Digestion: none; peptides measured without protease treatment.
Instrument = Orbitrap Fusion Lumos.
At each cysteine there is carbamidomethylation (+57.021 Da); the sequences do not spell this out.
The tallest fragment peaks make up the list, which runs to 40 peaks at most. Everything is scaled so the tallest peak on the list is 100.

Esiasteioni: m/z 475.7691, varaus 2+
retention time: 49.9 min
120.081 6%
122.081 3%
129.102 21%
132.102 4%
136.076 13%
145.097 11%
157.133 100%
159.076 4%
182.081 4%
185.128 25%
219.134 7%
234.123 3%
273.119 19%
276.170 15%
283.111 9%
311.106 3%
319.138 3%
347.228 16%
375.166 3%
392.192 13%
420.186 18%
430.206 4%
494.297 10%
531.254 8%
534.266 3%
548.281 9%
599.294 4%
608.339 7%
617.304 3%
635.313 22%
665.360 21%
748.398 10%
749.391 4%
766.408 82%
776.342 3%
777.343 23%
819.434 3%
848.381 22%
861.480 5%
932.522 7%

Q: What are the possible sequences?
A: AITGNFKSL, 99%

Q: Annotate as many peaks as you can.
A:
ion	m/z
a2	157.133
y7	766.408
b2	185.128
y6	665.360
internal-TGN	273.119
internal-TGNF	420.186
y3	347.228
internal-FK	276.170
y4	494.297
y7-H2O	748.398
y5	608.339
y2	219.134
imm(F)	120.081
y8-H2O	861.480
y1	132.102
internal-TG	159.076
b8	819.434
internal-GNF	319.138

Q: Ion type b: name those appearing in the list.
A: b2 and b8.

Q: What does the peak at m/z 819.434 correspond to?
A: The peak at m/z 819.434 is the ion b8, which here means the first 8 residues (AITGNFKS), charge 1+.

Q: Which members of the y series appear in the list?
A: y1, y2, y3, y4, y5, y6 and y7.

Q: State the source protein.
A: Nuclear pore complex protein Nup155 (NUP155, O75694, Homo sapiens), residues 1375 to 1383.